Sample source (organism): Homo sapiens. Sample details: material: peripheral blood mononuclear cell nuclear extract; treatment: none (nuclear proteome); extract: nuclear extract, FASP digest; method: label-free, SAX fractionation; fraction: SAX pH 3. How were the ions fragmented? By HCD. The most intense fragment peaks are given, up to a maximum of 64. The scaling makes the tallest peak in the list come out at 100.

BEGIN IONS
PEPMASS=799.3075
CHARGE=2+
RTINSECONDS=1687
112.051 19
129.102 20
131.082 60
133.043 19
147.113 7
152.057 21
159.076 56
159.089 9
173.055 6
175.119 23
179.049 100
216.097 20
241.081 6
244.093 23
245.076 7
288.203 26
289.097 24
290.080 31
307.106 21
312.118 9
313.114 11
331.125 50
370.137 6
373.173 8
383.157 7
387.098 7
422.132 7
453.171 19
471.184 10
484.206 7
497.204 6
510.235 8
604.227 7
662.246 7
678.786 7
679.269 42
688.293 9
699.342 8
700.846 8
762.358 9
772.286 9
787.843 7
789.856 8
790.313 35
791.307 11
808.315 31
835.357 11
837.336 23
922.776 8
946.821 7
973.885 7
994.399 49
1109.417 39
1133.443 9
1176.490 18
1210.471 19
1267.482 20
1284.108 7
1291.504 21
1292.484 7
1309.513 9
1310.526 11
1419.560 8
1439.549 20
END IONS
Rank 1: SAGDGTDWEKEDQC(cam)
Probability: 99%
Other possibilities: none in contention
Modified residues: carbamidomethylation on C14; Formula: C63H92N18O29S; Monoisotopic mass: 1596.5998 Da; From protein: Striatin (STRN, O43815); Location: 303-316; Precursor neutral mass: 1596.600 Da; Residues whose order the peaks leave open: S1-A2, K10-E11
Fragment matches:
| m/z | ion |
|---|---|
| 179.049 | y1 +C(cam) |
| 307.106 | y2 +Q |
| 422.132 | y3 +D |
| 679.269 | y5 +KE |
| 808.315 | y6 +E |
| 994.399 | y7 +W |
| 1109.417 | y8 +D |
| 1210.471 | y9 +T |
| 1267.482 | y10 +G |
| 1439.549 | y12 +GD |
| 159.076 | b2 +SA |
| 216.097 | b3 +G |
| 331.125 | b4 +D |
| 604.227 | b7 +GTD |
| 790.313 | b8 +W |
| 1176.490 | b11 +EKE |
| 1291.504 | b12 +D |
| 1419.560 | b13 +Q |
| 289.097 | y2-H2O |
| 290.080 | y2-NH3 |
| 662.246 | y5-NH3 |
| 313.114 | b4-H2O |
| 370.137 | b5-H2O |
| 471.184 | b6-H2O |
| 772.286 | b8-H2O |
| 131.082 | a2 |
| 173.055 | GD internal |
| 244.093 | DQ internal |
| 245.076 | ED internal |
| 373.173 | KED internal |
| 133.043 | imm(C(cam)) |
| 159.089 | imm(W) |